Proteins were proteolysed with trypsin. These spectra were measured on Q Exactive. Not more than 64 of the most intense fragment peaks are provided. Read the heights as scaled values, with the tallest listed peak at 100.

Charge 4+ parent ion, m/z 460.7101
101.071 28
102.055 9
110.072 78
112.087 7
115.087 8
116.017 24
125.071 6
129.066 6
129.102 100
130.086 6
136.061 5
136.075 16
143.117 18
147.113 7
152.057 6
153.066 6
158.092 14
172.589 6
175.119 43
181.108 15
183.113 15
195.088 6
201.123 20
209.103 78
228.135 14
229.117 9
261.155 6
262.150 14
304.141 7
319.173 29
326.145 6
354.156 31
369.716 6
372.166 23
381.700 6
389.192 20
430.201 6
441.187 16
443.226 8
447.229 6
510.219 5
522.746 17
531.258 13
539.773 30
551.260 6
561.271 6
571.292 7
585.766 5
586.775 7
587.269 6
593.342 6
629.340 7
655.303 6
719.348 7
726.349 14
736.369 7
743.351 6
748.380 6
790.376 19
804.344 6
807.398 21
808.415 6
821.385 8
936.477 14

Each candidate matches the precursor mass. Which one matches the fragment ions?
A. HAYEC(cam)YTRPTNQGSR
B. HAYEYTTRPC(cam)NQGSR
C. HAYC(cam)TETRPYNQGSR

HAYC(cam)TETRPYNQGSR, candidate C. Ion matches (b and y): 7 for A, 7 for B and 10 for C.

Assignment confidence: 99%
Explained peaks:
imm(Q) 101.071
imm(E) 102.055
imm(H) 110.072
imm(R-NH3) 112.087
imm(Y) 136.075
y1-NH3 158.092
y1 175.119
a2 181.108
b2 209.103
y2 262.150
y3 319.173
b3-H2O 354.156
b3 372.166
y4-NH3 430.201
y4 447.229
b8(2+) 510.219
y9-NH3(2+) 531.258
y9(2+) 539.773
y5 561.271
y7 821.385